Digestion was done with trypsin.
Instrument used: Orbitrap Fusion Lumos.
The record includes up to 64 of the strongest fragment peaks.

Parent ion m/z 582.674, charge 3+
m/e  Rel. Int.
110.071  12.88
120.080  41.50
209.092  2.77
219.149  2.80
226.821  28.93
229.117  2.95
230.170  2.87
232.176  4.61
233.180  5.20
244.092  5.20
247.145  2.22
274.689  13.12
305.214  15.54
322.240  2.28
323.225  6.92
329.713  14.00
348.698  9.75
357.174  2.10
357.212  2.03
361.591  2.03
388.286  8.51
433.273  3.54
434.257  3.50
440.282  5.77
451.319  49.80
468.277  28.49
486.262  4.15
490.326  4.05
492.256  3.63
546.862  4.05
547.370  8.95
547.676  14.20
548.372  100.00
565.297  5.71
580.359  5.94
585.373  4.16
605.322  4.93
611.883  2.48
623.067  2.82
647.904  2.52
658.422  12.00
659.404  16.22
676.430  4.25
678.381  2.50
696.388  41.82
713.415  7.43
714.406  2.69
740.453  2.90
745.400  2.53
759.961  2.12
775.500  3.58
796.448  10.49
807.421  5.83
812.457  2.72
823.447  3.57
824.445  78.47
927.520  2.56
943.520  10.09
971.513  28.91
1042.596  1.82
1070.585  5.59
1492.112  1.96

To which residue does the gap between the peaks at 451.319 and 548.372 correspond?
The two peaks differ by 97.053; this matches proline (P), residue mass 97.053.

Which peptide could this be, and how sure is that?
[TMTpro]-YIDQFVQPK[TMTpro]
Estimated confidence: 99%

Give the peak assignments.
- y1, 451.319
- y2, 548.372
- y2^2, 274.689
- y3, 676.430
- y4, 775.500
- b1, 468.277
- b3, 696.388
- b4, 824.445
- b5, 971.513
- b6, 1070.585
- y3-H2O, 658.422
- y3-NH3, 659.404
- b3-H2O, 678.381
- b4-NH3, 807.421
- a1, 440.282
- a4, 796.448
- a5, 943.520
- internal-FV-CO, 219.149
- internal-ID, 229.117
- internal-DQ, 244.092
- internal-FV, 247.145
- internal-IDQ, 357.174
- immonium F, 120.080
- cleaved tag, 305.214